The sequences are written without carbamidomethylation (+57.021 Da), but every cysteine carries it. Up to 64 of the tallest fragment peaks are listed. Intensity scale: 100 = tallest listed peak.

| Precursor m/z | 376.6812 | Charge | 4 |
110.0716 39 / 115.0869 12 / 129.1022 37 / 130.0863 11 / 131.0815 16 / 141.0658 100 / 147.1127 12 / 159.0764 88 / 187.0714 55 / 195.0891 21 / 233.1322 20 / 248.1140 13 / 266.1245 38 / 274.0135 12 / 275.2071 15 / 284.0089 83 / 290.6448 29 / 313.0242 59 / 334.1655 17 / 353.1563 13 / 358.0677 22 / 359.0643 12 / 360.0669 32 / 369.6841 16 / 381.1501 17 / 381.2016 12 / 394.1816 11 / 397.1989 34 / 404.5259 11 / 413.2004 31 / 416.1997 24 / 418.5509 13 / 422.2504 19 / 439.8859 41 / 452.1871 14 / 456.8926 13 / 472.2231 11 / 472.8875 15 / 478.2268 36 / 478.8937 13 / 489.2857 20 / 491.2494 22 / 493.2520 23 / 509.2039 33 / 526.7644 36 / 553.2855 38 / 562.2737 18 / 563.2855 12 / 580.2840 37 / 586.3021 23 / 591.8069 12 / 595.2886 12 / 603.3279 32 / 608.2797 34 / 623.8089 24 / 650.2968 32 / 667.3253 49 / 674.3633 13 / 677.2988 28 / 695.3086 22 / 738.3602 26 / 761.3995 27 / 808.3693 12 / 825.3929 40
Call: ADAGHAGVSANMM[+15.9949]KK (0.80) / ADAGHAGVSANM[+15.9949]MKK (0.20)
Same sequence; the site is what is uncertain.
From protein: Spindlin-1 (SPIN1, Q9Y657) | Taxon: Homo sapiens | Measured neutral mass: 1502.696 Da
Peak labels under the best match: 147.1127 y1; 275.2071 y2; 553.2855 y4; 667.3253 y5; 334.1655 y5^2; 738.3602 y6; 369.6841 y6^2; 825.3929 y7; 413.2004 y7^2; 491.2494 y9^2; 526.7644 y10^2; 595.2886 y11^2; 397.1989 y11^3; 623.8089 y12^2; 416.1997 y12^3; 439.8859 y13^3; 478.2268 y14^3; 187.0714 b2; 452.1871 b5; 129.1022 y1-18; 130.0863 y1-17; 489.2857 y4-64; 603.3279 y5-64; 650.2968 y5-17; 674.3633 y6-64; 761.3995 y7-64; 808.3693 y7-17; 381.2016 y7-64^2; 591.8069 y12-64^2; 159.0764 a2; 195.0891 int(GH); 266.1245 int(AGH); 381.1501 int(DAGH); 110.0716 Imm-H

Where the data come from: Taxonomy: Homo sapiens. Digest: trypsin. Fragmentation technique: HCD.